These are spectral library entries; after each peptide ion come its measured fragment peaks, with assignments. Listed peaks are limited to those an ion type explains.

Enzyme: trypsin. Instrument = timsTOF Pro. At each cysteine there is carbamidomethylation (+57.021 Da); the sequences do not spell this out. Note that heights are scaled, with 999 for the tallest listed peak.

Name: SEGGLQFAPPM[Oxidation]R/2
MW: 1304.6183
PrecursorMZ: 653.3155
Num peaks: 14
419.211 105 y3
444.220 82 internal QFAP
452.258 153 y4-CH4SO
516.257 893 y4
555.237 74 b6-NH3
587.287 433 y5
670.362 576 y6-CH4SO
701.324 107 b7-H2O
734.356 999 y6
772.362 365 b8-H2O
790.367 378 b8
862.413 627 y7
1032.513 78 y9
1089.541 446 y10
Est. probability: 0.99

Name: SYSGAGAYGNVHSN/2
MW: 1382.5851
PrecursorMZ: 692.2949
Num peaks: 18
223.108 125 a2
251.107 98 b2
357.157 131 y3
448.178 11 b5-H2O
456.219 110 y4
505.209 83 b6-H2O
570.256 124 y5
576.235 147 b7-H2O
594.253 270 b7
627.288 598 y6
683.285 526 precursor-H2O++
790.339 999 y7
861.371 145 y8
901.377 134 y9-NH3
918.393 722 y9
1029.435 133 y11-NH3
1046.454 154 y11
1133.494 482 y12
Est. probability: 0.99